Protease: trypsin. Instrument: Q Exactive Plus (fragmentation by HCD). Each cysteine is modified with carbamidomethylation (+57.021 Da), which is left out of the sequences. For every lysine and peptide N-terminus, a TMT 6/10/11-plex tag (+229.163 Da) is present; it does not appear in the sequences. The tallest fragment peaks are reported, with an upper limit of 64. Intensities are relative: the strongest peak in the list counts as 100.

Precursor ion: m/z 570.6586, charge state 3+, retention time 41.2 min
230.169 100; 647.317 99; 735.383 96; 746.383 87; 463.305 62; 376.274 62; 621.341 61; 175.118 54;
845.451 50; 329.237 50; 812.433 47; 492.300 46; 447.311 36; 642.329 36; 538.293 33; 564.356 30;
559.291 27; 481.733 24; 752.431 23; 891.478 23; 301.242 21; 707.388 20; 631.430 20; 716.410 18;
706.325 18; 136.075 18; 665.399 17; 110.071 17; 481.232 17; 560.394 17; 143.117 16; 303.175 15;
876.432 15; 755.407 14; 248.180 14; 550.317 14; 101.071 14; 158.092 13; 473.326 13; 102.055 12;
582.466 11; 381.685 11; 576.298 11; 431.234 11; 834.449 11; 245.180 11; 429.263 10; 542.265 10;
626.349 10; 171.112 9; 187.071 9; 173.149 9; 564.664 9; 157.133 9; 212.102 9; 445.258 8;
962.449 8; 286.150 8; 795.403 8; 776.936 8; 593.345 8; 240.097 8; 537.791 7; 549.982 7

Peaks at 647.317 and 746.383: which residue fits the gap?
The peaks are 99.066 apart, matching valine (V) with residue mass 99.068.

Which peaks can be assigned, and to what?
376.274: y1 +K, 463.305: y2 +S, 564.356: y3 +T, 665.399: y4 +T, 752.431: y5 +S, 445.258: b2 +SQ, 647.317: b4 +SD, 746.383: b5 +V, 845.451: b6 +V, 101.071: imm. Q, 230.169: tag ion

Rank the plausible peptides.
SQSDVVLSTTSK [99%]

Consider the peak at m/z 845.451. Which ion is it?
The annotation at m/z 845.451 is b6, which stands for the first 6 residues (SQSDVV), charge 1+.

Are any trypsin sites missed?
There are none.